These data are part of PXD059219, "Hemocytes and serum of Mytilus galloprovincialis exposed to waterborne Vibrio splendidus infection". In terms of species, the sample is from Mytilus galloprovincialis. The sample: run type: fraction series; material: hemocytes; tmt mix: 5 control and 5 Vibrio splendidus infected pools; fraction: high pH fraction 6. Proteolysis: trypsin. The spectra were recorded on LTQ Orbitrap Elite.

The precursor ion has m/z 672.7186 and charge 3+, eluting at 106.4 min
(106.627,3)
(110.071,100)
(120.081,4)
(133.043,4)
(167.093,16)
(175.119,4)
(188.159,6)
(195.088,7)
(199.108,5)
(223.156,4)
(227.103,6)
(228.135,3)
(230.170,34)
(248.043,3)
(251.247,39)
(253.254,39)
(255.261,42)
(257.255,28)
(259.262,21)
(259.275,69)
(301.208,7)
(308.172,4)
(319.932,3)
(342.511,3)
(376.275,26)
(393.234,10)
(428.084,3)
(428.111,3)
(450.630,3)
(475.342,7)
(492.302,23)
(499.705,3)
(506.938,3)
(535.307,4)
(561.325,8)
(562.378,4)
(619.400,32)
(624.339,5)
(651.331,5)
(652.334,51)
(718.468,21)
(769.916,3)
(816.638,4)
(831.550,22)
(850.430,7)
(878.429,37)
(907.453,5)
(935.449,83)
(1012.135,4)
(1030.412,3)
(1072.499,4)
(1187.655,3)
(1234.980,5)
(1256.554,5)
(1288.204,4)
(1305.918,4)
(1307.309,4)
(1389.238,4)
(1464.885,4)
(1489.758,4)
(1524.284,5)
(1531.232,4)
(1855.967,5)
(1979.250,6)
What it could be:
* (tmt)-YVC(cam)PEGHILVGSVK(tmt): 99%
Formula: C86[13C]8H152N20[15N]2O24S | Error: +3.0 ppm | Bonds covered: 12 of 13 | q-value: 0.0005 | Source protein: CUB and sushi domain-containing protein (MGAL_10B040707, A0A8B6EUP0) | Location: 4458-4471 | Protein's organism: Mytilus galloprovincialis | Observed mass: 2015.134 Da | Order taken from the database: P4-E5
Labelled peaks: y1 376.275, y2 475.342, y3 562.378, y4 619.400, y5 718.468, y6 831.550, b1 393.234, b2 492.302, b3 652.334, b5 878.429, b6 935.449, b7 1072.499, a3 624.339, a5 850.430, a6 907.453, int GH-CO 167.093, int GH 195.088, int PE-CO 199.108, int PE 227.103, int GHI 308.172, imm. H 110.071, imm. C(cam) 133.043, intact tag 230.170